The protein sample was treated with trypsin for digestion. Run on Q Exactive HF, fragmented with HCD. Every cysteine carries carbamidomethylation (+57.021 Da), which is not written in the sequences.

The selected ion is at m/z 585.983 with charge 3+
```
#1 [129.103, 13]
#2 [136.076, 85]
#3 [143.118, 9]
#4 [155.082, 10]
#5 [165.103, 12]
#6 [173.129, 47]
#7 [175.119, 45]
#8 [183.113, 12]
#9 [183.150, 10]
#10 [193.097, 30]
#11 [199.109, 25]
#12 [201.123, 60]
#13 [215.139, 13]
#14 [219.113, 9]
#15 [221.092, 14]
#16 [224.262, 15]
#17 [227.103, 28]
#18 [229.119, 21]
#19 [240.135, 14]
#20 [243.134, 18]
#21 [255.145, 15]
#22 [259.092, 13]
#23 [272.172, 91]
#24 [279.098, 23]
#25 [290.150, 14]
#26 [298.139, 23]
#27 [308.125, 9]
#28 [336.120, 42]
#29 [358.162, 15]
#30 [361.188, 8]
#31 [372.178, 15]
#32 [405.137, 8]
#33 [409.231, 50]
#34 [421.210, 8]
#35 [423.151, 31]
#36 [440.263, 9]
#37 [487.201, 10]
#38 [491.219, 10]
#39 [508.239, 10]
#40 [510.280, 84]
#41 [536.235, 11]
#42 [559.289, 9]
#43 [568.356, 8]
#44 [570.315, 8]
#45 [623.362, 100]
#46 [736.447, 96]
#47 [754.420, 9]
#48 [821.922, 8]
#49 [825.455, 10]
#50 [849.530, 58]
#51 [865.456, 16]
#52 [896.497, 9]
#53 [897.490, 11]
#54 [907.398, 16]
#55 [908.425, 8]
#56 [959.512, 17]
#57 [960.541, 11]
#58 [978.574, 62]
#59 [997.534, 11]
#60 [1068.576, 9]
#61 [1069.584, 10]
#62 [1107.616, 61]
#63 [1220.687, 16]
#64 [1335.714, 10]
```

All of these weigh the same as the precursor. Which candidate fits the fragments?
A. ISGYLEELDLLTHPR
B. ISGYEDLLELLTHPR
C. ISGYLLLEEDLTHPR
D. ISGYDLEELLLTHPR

Option D.

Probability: 0.99
Fragment ions: {"136.076": "imm(Y)", "173.129": "a2", "175.119": "y1", "183.113": "b2-H2O", "193.097": "int. GY-CO", "201.123": "b2", "215.139": "int. LT", "221.092": "int. GY", "229.119": "int. DL", "240.135": "b3-H2O", "243.134": "int. LE", "255.145": "y2-NH3", "259.092": "int. EE", "272.172": "y2", "279.098": "int. YD", "308.125": "int. SGY", "336.120": "int. GYD", "358.162": "int. DLE", "372.178": "int. LEE", "409.231": "y3", "421.210": "b4", "423.151": "int. SGYD", "487.201": "int. DLEE", "508.239": "a5", "510.280": "y4", "536.235": "b5", "623.362": "y5", "736.447": "y6", "821.922": "y14²⁺", "849.530": "y7", "907.398": "b8", "978.574": "y8", "1107.616": "y9"}